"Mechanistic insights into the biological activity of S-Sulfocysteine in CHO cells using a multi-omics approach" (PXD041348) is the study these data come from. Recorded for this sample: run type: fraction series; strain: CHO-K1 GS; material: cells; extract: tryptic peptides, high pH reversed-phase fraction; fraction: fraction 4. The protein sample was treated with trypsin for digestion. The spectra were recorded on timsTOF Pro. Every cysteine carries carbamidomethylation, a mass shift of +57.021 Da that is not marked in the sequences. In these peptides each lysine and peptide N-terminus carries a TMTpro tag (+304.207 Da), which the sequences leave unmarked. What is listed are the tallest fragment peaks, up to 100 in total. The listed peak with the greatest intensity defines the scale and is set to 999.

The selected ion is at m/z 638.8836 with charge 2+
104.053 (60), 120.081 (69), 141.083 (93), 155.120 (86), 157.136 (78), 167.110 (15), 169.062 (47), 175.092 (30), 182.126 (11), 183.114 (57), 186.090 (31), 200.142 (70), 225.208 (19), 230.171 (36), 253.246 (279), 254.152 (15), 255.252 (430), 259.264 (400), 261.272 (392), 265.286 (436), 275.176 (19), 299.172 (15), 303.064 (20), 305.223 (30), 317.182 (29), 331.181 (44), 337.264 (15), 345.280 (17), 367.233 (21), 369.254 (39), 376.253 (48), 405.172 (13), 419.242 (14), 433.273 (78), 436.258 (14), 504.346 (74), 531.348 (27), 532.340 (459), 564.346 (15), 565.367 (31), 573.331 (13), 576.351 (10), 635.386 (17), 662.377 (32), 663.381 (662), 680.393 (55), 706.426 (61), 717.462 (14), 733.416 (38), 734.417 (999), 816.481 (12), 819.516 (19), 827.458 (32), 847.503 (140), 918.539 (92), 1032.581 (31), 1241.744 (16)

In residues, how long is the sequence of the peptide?
Residues: 10.

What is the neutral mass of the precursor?
1275.753 Da, from (m/z − 1.00728) × 2.

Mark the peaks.
b1 +A: 376.253
b2 +G: 433.273
b3 +V: 532.340
b4 +M: 663.381
b5 +A: 734.417
b6 +L: 847.503
b7 +A: 918.539
b8 +N: 1032.581
a3: 504.346
a4: 635.386
a5: 706.426
internal LAN: 299.172
immonium M: 104.053

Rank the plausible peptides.
AGVMALANLL [0.99]

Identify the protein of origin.
RNA transcription, translation and transport factor protein (Rtraf, A0A061IJD8), residues 132 to 141.

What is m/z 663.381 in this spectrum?
The ion at m/z 663.381 is b4, corresponding to the first 4 residues (AGVM), charge 1+.

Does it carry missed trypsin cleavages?
No missed cleavages.

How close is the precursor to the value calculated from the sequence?
The m/z should be 638.8845 in theory, so the error is -1.5 ppm.